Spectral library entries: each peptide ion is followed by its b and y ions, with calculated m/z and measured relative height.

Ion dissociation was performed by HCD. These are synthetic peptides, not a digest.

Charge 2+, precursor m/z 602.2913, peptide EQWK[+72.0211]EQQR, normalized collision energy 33
[175.119, 100] "y1"
[560.279, 71] "y4"
[431.236, 15] "y3"
[258.108, 15] "b2"
[760.395, 15] "y5"
[303.178, 12] "y2"

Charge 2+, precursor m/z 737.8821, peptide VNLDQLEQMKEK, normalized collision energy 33
[214.119, 100] "b2"
[535.291, 27] "y4"
[905.476, 26] "y7"
[1033.535, 22] "y8"
[147.113, 21] "y1"
[663.349, 21] "y5"
[442.230, 20] "b4"
[276.155, 10] "y2"
[1261.646, 10] "y10"
[570.288, 7] "b5"
[600.308, 3] "b10++"

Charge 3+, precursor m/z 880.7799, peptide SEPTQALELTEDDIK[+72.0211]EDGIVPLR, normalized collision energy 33
[385.256, 100] "y3"
[898.499, 48] "y8"
[1098.615, 43] "y9"
[484.324, 41] "y4"
[654.430, 39] "y6"
[769.457, 32] "y7"
[175.119, 22] "y1"
[856.405, 7] "b8"
[969.489, 6] "b9"
[597.408, 6] "y5"
[614.278, 6] "b6"
[727.362, 6] "b7"
[1441.753, 5] "y12"
[217.082, 4] "b2"
[1326.726, 3] "y11"
[1429.633, 3] "b13"
[1570.796, 3] "y13"
[415.182, 3] "b4"
[1211.699, 3] "y10"
[1070.536, 2] "b10"
[288.203, 2] "y2"
[549.811, 2] "y9++"
[1542.717, 1] "b14"